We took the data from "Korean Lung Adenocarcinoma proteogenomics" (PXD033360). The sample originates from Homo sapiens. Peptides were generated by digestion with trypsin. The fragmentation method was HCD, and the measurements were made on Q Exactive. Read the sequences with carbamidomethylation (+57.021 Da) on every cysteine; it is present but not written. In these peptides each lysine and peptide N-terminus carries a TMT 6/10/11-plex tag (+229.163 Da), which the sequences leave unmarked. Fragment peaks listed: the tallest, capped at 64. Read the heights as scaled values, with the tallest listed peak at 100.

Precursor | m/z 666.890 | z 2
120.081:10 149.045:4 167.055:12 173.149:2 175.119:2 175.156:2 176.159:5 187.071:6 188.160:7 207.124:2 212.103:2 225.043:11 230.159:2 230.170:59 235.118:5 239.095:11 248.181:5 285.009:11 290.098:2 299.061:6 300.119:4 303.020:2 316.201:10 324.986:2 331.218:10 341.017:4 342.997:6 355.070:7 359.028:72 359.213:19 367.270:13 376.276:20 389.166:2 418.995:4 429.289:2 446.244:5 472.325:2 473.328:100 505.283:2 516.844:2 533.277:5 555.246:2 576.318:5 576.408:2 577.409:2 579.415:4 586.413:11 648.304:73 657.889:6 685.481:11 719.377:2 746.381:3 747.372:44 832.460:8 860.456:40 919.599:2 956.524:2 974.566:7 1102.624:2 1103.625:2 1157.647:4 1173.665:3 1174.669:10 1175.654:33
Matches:
1. ESSDVLPK: 0.99
PTMs: only the fixed ones | Monoisotopic mass: 1331.7702 Da | Explained intensity: 58% | Cleavages seen: 7 of 7 | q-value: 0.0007 | Protein: Keratin, type II cytoskeletal 8 (KRT8, P05787) | Position in protein: 476-483 | Organism: Homo sapiens | Precursor neutral mass: 1331.765 Da | Order not shown by the fragments: none
Interpreted peaks:
ion	m/z
y1	376.276
y2	473.328
y3	586.413
y4	685.481
y7	974.566
b1	359.213
b2	446.244
b3	533.277
b4	648.304
b5	747.372
b6	860.456
a1	331.218
a3	505.283
a5	719.377
a6	832.460
parent-H2O++	657.889
int(SSD)	290.098
int(SSDV)	389.166
tag ion	230.170